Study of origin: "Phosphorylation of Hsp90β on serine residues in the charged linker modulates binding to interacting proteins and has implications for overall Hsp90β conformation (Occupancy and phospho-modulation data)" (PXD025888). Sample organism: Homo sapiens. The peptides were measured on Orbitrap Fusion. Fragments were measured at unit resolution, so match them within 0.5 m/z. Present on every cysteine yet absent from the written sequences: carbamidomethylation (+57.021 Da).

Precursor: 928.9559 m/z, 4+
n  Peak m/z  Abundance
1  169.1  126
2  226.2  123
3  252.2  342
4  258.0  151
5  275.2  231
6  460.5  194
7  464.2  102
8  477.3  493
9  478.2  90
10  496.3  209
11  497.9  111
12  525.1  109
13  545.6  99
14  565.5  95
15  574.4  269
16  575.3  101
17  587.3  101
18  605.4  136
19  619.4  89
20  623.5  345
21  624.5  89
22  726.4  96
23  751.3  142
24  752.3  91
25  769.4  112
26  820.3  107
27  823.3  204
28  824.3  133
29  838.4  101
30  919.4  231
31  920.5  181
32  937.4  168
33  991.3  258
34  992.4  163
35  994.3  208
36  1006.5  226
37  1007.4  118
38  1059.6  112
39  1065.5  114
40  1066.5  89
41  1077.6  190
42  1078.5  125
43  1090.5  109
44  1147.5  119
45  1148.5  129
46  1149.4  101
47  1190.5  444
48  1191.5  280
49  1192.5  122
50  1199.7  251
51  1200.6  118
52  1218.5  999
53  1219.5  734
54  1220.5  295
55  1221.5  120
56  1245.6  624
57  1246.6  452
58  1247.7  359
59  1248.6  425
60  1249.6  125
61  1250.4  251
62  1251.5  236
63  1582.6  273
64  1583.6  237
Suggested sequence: unidentified